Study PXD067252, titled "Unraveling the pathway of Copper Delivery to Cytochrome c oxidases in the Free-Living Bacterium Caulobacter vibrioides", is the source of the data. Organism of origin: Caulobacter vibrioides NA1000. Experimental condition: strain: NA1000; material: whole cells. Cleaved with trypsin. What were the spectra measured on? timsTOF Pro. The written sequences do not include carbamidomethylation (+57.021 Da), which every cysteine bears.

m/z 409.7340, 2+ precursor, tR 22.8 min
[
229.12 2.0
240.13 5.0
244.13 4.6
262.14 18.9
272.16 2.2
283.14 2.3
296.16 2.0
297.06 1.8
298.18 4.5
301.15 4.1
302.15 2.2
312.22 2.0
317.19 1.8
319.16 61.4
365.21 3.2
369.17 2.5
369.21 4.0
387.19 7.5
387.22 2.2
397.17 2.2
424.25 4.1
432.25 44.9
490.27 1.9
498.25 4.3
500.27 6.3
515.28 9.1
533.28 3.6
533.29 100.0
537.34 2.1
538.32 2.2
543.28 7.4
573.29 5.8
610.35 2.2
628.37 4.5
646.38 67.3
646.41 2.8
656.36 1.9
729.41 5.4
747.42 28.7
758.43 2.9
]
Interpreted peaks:
* 533.29 = y5
* 646.38 = y6
* 319.16 = y3
* 432.25 = y4
* 747.42 = y7
* 262.14 = y2
* 515.28 = y5-18
* 387.19 = internal TIGD
* 729.41 = y7-18
* 244.13 = y2-18
* 628.37 = y6-18
* 301.15 = y3-18
* 365.21 = y7-18^2
* 272.16 = internal TIG
* 387.22 = b4
Putative peptide: ATLTIGDK
How sure: 99%
Modifications: none
Elemental formula: C35H63N9O13
Monoisotopic mass: 817.4545 Da
Precursor error: -1.3 ppm
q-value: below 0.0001
Residues the ladder does not order: D7-K8